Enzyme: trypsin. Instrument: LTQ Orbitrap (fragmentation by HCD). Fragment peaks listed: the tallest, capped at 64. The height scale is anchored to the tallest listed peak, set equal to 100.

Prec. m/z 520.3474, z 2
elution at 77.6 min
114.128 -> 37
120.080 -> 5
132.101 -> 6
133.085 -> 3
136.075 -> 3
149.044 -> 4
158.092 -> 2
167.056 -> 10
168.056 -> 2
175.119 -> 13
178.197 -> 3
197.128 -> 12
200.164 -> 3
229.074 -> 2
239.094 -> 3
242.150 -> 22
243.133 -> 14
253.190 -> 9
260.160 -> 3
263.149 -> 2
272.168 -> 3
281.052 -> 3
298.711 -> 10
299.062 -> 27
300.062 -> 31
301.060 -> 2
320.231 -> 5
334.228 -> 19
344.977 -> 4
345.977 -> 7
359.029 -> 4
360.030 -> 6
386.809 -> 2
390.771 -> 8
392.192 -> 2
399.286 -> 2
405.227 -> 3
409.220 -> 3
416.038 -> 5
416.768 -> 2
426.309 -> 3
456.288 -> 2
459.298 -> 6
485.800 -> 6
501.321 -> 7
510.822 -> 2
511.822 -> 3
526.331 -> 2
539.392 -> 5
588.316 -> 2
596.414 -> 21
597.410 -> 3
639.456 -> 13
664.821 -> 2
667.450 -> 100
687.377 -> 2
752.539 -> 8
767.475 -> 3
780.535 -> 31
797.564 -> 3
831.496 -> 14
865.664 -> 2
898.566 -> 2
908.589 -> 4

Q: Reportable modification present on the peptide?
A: Yes, as follows: dimethylation on the N-terminus and dimethylation on K2.

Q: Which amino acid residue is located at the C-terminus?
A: Leucine or isoleucine, L/I.

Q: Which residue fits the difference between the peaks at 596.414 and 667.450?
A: Between the peaks lies a gap of 71.036, matching alanine (A), for which the residue mass is 71.037.

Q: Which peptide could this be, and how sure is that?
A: [Dimethyl]-LK[Dimethyl]QIGALQL (good)

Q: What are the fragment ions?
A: 667.450 = b6 | 114.128 = a1 | 780.535 = b7 | 242.150 = y2-H2O | 596.414 = b5 | 334.228 = b6++ | 243.133 = y2-NH3 | 639.456 = a6 | 298.711 = b5++ | 752.539 = a7 | 390.771 = b7++ | 132.101 = y1 | 539.392 = b4 | 908.589 = b8 | 426.309 = b3 | 260.160 = y2 | 898.566 = y8